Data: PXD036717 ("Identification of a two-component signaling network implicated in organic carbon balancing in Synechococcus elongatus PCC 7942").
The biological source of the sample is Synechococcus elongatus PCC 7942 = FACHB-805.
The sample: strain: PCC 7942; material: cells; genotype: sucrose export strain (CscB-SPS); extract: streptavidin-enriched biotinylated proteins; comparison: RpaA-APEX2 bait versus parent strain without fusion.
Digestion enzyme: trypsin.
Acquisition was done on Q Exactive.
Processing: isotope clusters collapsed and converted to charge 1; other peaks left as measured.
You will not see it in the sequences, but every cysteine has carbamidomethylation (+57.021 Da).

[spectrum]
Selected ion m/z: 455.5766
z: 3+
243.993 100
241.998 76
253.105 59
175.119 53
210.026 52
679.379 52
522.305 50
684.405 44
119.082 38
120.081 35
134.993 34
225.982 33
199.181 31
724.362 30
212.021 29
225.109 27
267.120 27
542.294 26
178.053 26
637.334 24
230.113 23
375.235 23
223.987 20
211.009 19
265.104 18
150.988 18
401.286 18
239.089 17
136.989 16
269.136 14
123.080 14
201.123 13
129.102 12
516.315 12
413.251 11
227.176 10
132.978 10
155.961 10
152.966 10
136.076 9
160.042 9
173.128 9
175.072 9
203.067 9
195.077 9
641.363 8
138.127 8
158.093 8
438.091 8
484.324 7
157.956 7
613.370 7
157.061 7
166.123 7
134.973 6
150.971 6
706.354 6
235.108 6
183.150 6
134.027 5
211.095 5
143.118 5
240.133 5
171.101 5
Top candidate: KQGVEVSDFTVR
Confidence in the match: very strong, 99%
Formula: C59H97N17O20 | Measured neutral mass: 1363.708 Da | Order not shown by the fragments: K1-V4, T10-V11
Marked peaks: 175.119 y1 | 375.235 y3 | 522.305 y4 | 637.334 y5 | 724.362 y6 | 413.251 b4 | 542.294 b5 | 641.363 b6 | 158.093 y1-NH3 | 706.354 y6-H2O | 240.133 b2-NH3 | 120.081 b2-H2O 2+ | 613.370 a6